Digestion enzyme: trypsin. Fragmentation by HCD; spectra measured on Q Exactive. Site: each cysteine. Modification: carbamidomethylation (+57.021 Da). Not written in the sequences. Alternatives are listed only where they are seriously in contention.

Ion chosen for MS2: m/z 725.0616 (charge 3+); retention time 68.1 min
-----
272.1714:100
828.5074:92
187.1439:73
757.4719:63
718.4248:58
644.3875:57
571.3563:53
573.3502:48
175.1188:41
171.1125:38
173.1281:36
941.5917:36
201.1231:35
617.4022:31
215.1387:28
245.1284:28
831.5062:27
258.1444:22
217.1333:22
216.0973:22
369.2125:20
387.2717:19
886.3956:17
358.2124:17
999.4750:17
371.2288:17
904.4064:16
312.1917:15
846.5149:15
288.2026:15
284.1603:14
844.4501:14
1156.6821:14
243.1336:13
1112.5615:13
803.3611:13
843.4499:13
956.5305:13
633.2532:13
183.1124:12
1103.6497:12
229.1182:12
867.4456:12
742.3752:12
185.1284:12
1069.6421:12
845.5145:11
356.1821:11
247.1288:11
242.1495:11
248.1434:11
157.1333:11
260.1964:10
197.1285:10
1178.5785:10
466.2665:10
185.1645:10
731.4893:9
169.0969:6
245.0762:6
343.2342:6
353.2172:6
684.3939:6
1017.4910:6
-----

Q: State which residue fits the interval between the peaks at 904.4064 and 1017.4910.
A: A residue mass of 113.0841, that of leucine or isoleucine (L/I), matches the observed gap of 113.0846.

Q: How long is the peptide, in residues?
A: The peptide has 20 residues.

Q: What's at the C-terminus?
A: Arginine, i.e. R.

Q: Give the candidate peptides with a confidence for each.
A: AVADEM(+15.99)GITLSQLAIAWVLR [high, 99%]

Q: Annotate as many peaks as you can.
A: 175.1188 y1+ | 288.2026 y2+ | 387.2717 y3+ | 573.3502 y4+ | 644.3875 y5+ | 757.4719 y6+ | 828.5074 y7+ | 941.5917 y8+ | 1069.6421 y9+ | 1156.6821 y10+ | 171.1125 b2+ | 242.1495 b3+ | 633.2532 b6+ | 803.3611 b8+ | 904.4064 b9+ | 1017.4910 b10+ | 886.3956 b9-H2O+ | 999.4750 b10-H2O+

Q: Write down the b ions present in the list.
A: b2, b3, b6, b8, b9 and b10.

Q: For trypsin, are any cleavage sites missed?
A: None.

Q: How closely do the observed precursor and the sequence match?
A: Computed m/z 725.0610, giving +0.8 ppm error.